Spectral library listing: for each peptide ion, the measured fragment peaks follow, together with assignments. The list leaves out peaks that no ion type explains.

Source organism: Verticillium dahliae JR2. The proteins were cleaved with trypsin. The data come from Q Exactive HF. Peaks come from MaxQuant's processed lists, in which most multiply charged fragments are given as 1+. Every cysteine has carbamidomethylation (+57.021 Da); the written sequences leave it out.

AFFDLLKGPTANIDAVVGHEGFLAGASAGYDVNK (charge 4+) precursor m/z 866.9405
<pre>
(242.148, 4) "internal-LAG"
(244.131, 6) "y2-17"
(261.157, 30) "y2"
(336.120, 15) "internal-GYD"
(360.225, 13) "y3"
(366.180, 4) "b3"
(376.187, 13) "internal-FDL"
(475.250, 14) "y4"
(481.211, 18) "b4"
(566.300, 5) "a5"
(594.294, 22) "b5"
(638.314, 24) "y5"
(679.379, 5) "a6"
(695.338, 100) "y6"
(707.377, 17) "b6"
(766.374, 42) "y7"
(853.407, 63) "y8"
(892.489, 4) "b8"
(924.444, 12) "y9"
(981.467, 56) "y10"
(1052.494, 13) "y11"
(1161.630, 12) "b11"
</pre>
Reliability: very high

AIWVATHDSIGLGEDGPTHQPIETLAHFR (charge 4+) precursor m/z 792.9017
<pre>
(258.161, 11) "internal-WV-28"
(266.125, 5) "internal-HQ"
(286.156, 6) "internal-WV"
(322.189, 6) "y2"
(371.208, 9) "b3"
(459.247, 11) "y3"
(530.284, 20) "y4"
(643.368, 7) "y5"
(744.416, 17) "y6"
(859.941, 3) "y15^2"
(860.425, 4) "b17^2"
(873.460, 15) "y7"
(894.442, 4) "b8"
(963.468, 5) "b9-18"
(981.477, 17) "b9"
(1038.011, 11) "y19^2"
(1066.565, 4) "y9-17"
(1083.595, 100) "y9"
(1094.556, 5) "b10"
(1151.585, 31) "b11"
(1194.626, 4) "y10-17"
(1211.662, 12) "y10"
(1603.836, 19) "y14"
(1904.928, 26) "y17"
</pre>
Reliability: very high

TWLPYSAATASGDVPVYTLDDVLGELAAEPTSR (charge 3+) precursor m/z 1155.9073
<pre>
(260.139, 9) "a2"
(288.134, 24) "b2"
(360.193, 6) "internal-PVY"
(401.218, 6) "b3"
(443.225, 22) "y4-17"
(460.251, 100) "y4"
(490.230, 7) "internal-PYSAA"
(589.294, 39) "y5"
(591.277, 6) "internal-PYSAAT"
(660.332, 50) "y6"
(689.348, 11) "internal-PVYTLD"
(731.367, 51) "y7"
(819.403, 7) "b7"
(844.457, 19) "y8"
(872.425, 6) "b8-18"
(890.436, 7) "b8"
(973.488, 23) "y9"
(991.491, 10) "b9"
(1030.516, 100) "y10"
(1062.525, 6) "b10"
(1143.601, 52) "y11"
(1321.604, 14) "b13"
(1357.701, 8) "y13"
(1420.663, 23) "b14"
(1472.718, 13) "y14"
(2046.039, 8) "y19"
</pre>
Reliability: very high